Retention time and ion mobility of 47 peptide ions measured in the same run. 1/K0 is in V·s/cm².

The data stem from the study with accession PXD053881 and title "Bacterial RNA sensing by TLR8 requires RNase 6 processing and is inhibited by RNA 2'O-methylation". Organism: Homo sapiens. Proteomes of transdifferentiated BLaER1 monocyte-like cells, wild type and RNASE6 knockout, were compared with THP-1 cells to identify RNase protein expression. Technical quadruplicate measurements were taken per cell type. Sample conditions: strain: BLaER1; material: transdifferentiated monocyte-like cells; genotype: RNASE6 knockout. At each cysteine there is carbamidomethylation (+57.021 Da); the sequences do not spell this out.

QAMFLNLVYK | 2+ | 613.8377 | 75.6 min | 0.956
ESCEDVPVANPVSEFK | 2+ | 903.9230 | 60.6 min | 1.124
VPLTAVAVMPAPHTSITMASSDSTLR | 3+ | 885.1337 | 72.3 min | 1.020
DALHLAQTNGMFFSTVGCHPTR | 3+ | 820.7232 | 69.6 min | 1.023
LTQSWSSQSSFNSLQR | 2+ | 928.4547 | 51.1 min | 1.110
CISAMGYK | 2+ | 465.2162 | 20.5 min | 0.800
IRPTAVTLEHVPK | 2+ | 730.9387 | 28.2 min | 1.028
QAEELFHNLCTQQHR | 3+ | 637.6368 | 33.7 min | 0.888
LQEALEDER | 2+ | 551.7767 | 17.5 min | 0.867
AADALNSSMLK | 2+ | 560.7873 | 35.1 min | 0.872
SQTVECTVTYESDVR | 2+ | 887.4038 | 35.3 min | 1.103
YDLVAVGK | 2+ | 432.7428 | 35.2 min | 0.776
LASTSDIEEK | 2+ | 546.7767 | 13.5 min | 0.877
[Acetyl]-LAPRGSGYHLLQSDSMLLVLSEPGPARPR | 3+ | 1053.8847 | 73.4 min | 1.354
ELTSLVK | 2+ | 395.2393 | 27.9 min | 0.747
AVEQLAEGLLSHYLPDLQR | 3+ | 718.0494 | 89.2 min | 0.907
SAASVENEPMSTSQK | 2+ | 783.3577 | 14.5 min | 1.001
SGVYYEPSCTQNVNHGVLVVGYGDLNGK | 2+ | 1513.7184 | 67.0 min | 1.441
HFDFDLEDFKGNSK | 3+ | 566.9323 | 59.3 min | 0.848
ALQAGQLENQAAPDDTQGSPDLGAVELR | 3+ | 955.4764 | 68.1 min | 0.992
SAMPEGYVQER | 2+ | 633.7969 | 26.7 min | 0.918
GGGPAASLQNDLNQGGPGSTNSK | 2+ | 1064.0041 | 43.0 min | 1.169
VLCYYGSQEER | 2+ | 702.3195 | 25.8 min | 0.959
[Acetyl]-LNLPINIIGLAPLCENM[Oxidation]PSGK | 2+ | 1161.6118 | 94.2 min | 1.243
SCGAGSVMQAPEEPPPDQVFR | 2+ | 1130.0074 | 61.3 min | 1.210
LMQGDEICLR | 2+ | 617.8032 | 44.4 min | 0.922
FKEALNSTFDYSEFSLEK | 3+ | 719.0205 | 67.6 min | 0.892
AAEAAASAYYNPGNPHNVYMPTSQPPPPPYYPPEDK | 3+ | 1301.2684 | 67.7 min | 1.159
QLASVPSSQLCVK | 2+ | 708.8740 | 43.1 min | 0.989
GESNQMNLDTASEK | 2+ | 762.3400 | 18.5 min | 0.991
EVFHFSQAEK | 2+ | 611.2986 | 26.1 min | 0.927
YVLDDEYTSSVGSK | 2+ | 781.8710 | 44.2 min | 1.029
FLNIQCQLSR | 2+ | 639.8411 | 55.6 min | 0.938
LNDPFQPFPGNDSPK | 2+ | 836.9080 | 64.4 min | 1.055
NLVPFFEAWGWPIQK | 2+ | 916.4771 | 93.5 min | 1.109
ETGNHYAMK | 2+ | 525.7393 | 3.0 min | 0.825
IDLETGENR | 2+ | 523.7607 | 20.3 min | 0.844
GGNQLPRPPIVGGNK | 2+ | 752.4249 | 35.0 min | 1.001
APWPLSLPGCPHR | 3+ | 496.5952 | 65.1 min | 0.785
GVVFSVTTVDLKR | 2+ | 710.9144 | 58.7 min | 1.041
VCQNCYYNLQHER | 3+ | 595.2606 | 21.7 min | 0.856
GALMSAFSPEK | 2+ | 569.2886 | 49.2 min | 0.890
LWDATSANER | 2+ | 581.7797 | 23.9 min | 0.885
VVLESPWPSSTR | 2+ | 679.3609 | 57.2 min | 0.960
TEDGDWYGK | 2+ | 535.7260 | 20.0 min | 0.849
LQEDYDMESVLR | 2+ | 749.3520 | 62.0 min | 1.005
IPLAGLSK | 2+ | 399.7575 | 34.3 min | 0.768